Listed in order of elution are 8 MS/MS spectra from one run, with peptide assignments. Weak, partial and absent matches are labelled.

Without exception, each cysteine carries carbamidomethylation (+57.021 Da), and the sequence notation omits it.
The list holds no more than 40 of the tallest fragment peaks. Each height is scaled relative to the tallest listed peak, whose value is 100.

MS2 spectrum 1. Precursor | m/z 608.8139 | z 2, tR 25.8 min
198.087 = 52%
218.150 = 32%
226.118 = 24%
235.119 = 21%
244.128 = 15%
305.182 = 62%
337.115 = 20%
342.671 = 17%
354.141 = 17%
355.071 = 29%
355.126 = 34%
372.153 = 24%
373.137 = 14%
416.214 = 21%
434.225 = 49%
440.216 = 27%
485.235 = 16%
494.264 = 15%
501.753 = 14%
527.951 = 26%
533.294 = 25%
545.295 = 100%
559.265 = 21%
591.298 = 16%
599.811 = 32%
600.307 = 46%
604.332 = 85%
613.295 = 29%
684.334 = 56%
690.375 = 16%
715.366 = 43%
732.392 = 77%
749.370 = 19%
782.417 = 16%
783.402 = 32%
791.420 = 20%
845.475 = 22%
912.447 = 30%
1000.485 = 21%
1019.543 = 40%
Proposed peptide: QS(-h2o)SSIQAVESAK
Estimated confidence: 0.85
Theoretical neutral mass: 1215.6095 Da
Precursor error: +3.1 ppm
Observed mass: 1215.613 Da
Stretches of unproven order: Q1-S2, A11-K12
Peak annotations: 218.150 (y2) | 305.182 (y3) | 434.225 (y4) | 533.294 (y5) | 604.332 (y6) | 732.392 (y7) | 845.475 (y8) | 1019.543 (y10) | 198.087 (b2) | 372.153 (b4) | 485.235 (b5) | 613.295 (b6) | 684.334 (b7) | 783.402 (b8) | 912.447 (b9) | 416.214 (y4-H2O) | 715.366 (y7-NH3) | 354.141 (b4-H2O) | 355.126 (b4-NH3) | 599.811 (precursor-H2O^2) | 600.307 (precursor-NH3^2)

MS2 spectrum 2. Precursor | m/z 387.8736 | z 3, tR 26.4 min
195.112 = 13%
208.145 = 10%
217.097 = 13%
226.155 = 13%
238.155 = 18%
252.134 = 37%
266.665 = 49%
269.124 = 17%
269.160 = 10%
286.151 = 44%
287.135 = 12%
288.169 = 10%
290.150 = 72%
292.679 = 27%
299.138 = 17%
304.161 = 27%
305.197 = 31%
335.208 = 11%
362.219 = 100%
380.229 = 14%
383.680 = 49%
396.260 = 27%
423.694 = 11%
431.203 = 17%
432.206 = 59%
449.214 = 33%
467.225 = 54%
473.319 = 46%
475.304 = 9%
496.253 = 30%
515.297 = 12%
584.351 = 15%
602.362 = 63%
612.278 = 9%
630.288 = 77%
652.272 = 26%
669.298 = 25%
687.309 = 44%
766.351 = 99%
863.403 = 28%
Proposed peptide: no reliable match
Observed mass: 1160.599 Da

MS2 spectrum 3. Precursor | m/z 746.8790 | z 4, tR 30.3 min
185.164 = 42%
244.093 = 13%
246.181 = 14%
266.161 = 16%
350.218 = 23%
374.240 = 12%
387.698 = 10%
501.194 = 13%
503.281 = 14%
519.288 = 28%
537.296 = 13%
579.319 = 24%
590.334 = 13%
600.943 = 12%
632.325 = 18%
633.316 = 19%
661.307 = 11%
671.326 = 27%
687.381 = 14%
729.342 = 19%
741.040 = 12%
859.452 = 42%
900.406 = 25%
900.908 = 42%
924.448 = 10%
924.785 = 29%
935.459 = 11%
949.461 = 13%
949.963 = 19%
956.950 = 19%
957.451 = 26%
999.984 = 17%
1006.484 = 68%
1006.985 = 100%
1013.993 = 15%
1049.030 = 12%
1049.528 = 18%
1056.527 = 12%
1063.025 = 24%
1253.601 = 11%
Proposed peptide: VIHKEEHIEYRDQYGNLLNEEQVK picked at isotope +1
Estimated confidence: 0.90
Theoretical neutral mass: 2982.4835 Da
Observed mass: 2983.487 Da (M+1 peak)
Stretches of unproven order: V1-I2, E5-G15, L18-N19, V23-K24
Peak annotations: 246.181 (y2) | 374.240 (y3) | 503.281 (y4) | 632.325 (y5) | 859.452 (y7) | 1253.601 (y20^2) | 924.448 (y22^3) | 350.218 (b3) | 949.461 (b15^2) | 633.316 (b15^3) | 1006.484 (b16^2) | 671.326 (b16^3) | 1063.025 (b17^2) | 729.342 (y6-NH3) | 590.334 (b5-NH3) | 185.164 (a2) | 244.093 (int(DQ)) | 266.161 (int(HK)) | 501.194 (int(NEEQ)) | 924.785 (y22^3 13C) | 949.963 (b15^2 13C) | 1006.985 (b16^2 13C)

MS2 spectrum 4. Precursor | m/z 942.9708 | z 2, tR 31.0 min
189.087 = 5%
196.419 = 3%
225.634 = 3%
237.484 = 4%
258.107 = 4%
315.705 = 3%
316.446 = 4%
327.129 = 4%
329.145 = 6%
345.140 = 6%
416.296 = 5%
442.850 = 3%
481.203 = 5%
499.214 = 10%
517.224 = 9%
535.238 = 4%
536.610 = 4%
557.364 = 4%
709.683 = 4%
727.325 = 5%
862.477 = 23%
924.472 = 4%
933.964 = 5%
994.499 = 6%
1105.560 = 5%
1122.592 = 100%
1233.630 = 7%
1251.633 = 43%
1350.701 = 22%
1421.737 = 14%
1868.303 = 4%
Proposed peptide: TSSSTAVEPYPGYELRK
Estimated confidence: 0.90
Theoretical neutral mass: 1883.9265 Da
Precursor error: +0.3 ppm
Observed mass: 1883.927 Da
Stretches of unproven order: T1-S2, S3-T5, P9-Y10, P11-E14, L15-K17
Peak annotations: 416.296 (y3) | 862.477 (y7) | 1122.592 (y9) | 1251.633 (y10) | 1350.701 (y11) | 1421.737 (y12) | 189.087 (b2) | 535.238 (b6) | 1105.560 (y9-NH3) | 1233.630 (y10-H2O) | 258.107 (b3-H2O) | 345.140 (b4-H2O) | 517.224 (b6-H2O) | 933.964 (precursor-H2O^2) | 481.203 (int(YPGY))

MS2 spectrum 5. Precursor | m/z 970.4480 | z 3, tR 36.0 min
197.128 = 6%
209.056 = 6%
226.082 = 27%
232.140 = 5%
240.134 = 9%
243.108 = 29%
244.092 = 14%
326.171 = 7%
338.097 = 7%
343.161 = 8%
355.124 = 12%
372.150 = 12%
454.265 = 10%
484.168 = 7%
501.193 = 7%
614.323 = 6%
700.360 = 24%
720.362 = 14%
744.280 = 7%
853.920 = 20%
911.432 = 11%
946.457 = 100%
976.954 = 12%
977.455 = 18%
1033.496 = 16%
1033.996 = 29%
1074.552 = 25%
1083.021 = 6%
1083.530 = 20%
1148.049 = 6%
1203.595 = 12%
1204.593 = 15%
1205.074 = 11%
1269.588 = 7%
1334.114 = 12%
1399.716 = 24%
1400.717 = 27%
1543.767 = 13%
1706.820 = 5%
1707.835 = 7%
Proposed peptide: NQEENEVLMDYGSPVEKPESGGSLSGR picked at isotope +1
Estimated confidence: 0.98
Theoretical neutral mass: 2907.3192 Da
Observed mass: 2908.322 Da (M+1 peak)
Stretches of unproven order: N1-Q2, N5-E6, G12-S13, P14-V15, P18-E19, S20-S25, G26-R27
Peak annotations: 232.140 (y2) | 720.362 (y8) | 946.457 (y10) | 1074.552 (y11) | 1203.595 (y12) | 1399.716 (y14) | 700.360 (y14^2) | 1543.767 (y16) | 1706.820 (y17) | 853.920 (y17^2) | 911.432 (y18^2) | 976.954 (y19^2) | 1033.496 (y20^2) | 1083.021 (y21^2) | 243.108 (b2) | 372.150 (b3) | 501.193 (b4) | 744.280 (b6) | 226.082 (b2-NH3) | 355.124 (b3-NH3) | 484.168 (b4-NH3) | 197.128 (int(PV)) | 244.092 (int(EN)) | 326.171 (int(PVE)) | 343.161 (int(NEV)) | 454.265 (int(PVEK)) | 977.455 (y19^2 13C) | 1033.996 (y20^2 13C) | 1083.530 (y21^2 13C) | 1204.593 (y12 13C) | 1400.717 (y14 13C) | 1707.835 (y17 13C)

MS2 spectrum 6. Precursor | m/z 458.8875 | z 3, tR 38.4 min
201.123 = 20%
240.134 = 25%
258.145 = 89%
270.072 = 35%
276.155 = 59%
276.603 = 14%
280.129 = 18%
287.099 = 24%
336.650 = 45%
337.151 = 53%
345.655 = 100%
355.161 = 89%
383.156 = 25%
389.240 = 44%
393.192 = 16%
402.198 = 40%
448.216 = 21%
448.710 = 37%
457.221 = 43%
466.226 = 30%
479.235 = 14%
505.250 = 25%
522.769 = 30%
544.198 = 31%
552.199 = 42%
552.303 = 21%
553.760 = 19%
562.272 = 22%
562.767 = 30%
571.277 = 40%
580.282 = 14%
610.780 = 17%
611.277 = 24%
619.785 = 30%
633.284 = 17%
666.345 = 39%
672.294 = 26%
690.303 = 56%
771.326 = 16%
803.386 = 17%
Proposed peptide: GNDLQIGTYLEK with an aluminium ion in place of three protons (+23.958 Da); the site is not settled
Estimated confidence: 0.40
Observed mass: 1373.641 Da
Peak annotations: 276.155 (y2) | 389.240 (y3) | 552.303 (y4) | 552.199 (b5) | 258.145 (y2-H2O)

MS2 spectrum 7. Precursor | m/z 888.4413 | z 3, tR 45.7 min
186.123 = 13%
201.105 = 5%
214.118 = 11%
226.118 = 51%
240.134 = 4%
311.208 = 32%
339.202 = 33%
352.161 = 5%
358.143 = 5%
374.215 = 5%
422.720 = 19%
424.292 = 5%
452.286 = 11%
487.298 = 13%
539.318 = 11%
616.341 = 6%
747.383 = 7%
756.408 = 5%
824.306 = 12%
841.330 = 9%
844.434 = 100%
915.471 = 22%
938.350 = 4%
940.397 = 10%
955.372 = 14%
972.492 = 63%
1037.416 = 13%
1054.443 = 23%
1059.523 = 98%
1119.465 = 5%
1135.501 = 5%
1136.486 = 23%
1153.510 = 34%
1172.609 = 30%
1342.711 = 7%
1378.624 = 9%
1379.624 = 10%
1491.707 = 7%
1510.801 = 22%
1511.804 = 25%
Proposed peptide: NVQD(-h2o)GSEENVVPAGLISGAPMELQAR
Estimated confidence: 0.25
Next best: NVQDGSE(-h2o)ENVVPAGLISGAPMELQAR, 0.20; NVQDGSEE(-h2o)NVVPAGLISGAPMELQAR, 0.20; NVQDGS(-h2o)EENVVPAGLISGAPMELQAR, 0.20
The site of the modification is ambiguous.
Observed mass: 2662.302 Da
Peak annotations for the first candidate: 374.215 (y3) | 487.298 (y4) | 616.341 (y5) | 747.383 (y6) | 844.434 (y7) | 422.720 (y7^2) | 915.471 (y8) | 972.492 (y9) | 1059.523 (y10) | 1172.609 (y11) | 1342.711 (y13) | 1510.801 (y15) | 214.118 (b2) | 841.330 (b8) | 955.372 (b9) | 1054.443 (b10) | 1153.510 (b11) | 1378.624 (b14) | 1491.707 (b15) | 824.306 (b8-NH3) | 938.350 (b9-NH3) | 1037.416 (b10-NH3) | 1135.501 (b11-H2O) | 1136.486 (b11-NH3) | 186.123 (a2) | 226.118 (int(PAG)) | 339.202 (int(PAGL)) | 358.143 (int(PME)) | 452.286 (int(PAGLI)) | 539.318 (int(PAGLIS)) | 1379.624 (b14 13C) | 1511.804 (y15 13C)

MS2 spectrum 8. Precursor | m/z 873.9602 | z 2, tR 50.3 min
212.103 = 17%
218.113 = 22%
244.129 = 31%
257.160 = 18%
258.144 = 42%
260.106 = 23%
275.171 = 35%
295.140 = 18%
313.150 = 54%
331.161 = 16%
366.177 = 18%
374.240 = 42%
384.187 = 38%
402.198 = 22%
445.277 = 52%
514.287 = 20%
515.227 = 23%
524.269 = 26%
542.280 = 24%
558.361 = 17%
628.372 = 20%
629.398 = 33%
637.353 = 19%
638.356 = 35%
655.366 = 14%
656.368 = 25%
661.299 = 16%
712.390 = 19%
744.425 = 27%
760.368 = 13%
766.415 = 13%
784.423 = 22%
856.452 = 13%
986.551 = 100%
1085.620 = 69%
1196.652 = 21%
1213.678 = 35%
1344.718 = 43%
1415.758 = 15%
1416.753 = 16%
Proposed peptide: TAASAMQVLEDALAVQK picked at isotope +1
Estimated confidence: 0.99
Theoretical neutral mass: 1744.9029 Da
Observed mass: 1745.906 Da (M+1 peak)
Stretches of unproven order: T1-A3, L9-E10, Q16-K17
Peak annotations: 275.171 (y2) | 374.240 (y3) | 445.277 (y4) | 558.361 (y5) | 629.398 (y6) | 744.425 (y7) | 986.551 (y9) | 1085.620 (y10) | 1213.678 (y11) | 1344.718 (y12) | 1415.758 (y13) | 244.129 (b3) | 331.161 (b4) | 402.198 (b5) | 661.299 (b7) | 760.368 (b8) | 257.160 (y2-H2O) | 258.144 (y2-NH3) | 1196.652 (y11-NH3) | 313.150 (b4-H2O) | 384.187 (b5-H2O) | 515.227 (b6-H2O) | 260.106 (int(MQ)) | 1416.753 (y13 13C)

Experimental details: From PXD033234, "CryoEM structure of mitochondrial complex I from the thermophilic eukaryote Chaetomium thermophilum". The sample analysed here came from Thermochaetoides thermophila. The sample: material: purified mitochondrial complex I. Peptides were generated by digestion with trypsin. Fragment spectra were generated by HCD and measured on Orbitrap Fusion Lumos.